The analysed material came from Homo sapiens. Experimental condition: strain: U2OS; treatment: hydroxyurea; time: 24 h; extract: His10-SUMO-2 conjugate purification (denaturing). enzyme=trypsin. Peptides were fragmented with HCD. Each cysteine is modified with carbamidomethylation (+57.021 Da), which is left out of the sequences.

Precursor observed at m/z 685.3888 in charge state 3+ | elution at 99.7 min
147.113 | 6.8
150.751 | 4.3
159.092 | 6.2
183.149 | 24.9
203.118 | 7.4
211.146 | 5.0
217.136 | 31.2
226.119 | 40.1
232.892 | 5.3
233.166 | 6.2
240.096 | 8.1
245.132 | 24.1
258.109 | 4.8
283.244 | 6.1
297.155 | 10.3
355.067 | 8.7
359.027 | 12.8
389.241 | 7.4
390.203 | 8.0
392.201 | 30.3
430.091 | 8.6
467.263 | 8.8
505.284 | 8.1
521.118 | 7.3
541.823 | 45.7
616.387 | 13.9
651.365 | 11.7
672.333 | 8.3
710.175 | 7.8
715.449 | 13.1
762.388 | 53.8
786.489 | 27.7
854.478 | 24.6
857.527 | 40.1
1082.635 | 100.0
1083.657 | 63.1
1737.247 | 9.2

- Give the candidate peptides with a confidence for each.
  #1 MLFLEQPLPQAAVALWVK (0.99)

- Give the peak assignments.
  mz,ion
147.11,y1
159.09,imm. W
183.15,PL-CO internal
211.15,PL internal
217.14,a2
226.12,QP internal
240.10,EQ-H2O internal
245.13,b2
258.11,EQ internal
297.16,PQA internal
390.20,FLE internal
392.20,b3
467.26,PQAAV internal
505.28,b4
541.82,y10++
616.39,y5
715.45,y6
762.39,b6
786.49,y7
857.53,y8
1082.64,y10